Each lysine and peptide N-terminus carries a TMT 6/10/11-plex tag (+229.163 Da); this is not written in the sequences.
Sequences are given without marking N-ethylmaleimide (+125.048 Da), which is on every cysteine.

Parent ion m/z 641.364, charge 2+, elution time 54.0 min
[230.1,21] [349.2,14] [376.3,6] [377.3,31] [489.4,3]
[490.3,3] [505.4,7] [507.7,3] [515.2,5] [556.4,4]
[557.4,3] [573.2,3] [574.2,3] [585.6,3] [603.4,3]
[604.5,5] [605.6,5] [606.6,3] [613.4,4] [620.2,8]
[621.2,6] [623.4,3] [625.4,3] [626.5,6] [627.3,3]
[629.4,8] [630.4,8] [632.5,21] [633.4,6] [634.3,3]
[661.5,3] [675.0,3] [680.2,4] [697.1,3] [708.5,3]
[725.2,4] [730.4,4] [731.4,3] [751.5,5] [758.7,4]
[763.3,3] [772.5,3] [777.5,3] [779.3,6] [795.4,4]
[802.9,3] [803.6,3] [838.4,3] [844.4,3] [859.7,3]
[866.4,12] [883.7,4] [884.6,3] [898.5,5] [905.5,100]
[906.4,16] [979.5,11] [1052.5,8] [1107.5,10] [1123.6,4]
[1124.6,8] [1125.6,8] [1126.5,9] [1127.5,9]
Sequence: FPFSSALQR (prob. 99%)
Molecular formula: C57[13C]4H93N14[15N]O15; Share of listed intensity explained: 48%; Neutral mass: 1280.713 Da
Labelled peaks:
| m/z | ion |
|---|---|
| 905.5 | y_8 |
| 377.3 | b_1 |
| 632.5 | precursor-H2O^2 |
| 906.4 | y_8 iso1 |
| 349.2 | a_1 |
| 866.4 | b_6 |
| 979.5 | b_7 |
| 1107.5 | b_8 |
| 795.4 | b_5 |
| 556.4 | y_5-H2O |
| 838.4 | a_6 |
| 603.4 | b_3-H2O |

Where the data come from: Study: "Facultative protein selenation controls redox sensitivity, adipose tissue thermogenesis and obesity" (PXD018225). The sample was obtained from Mus musculus. Proteolysis: trypsin. Acquired on LTQ Orbitrap Velos with CID. Fragments were measured at unit resolution, so match them within 0.5 m/z.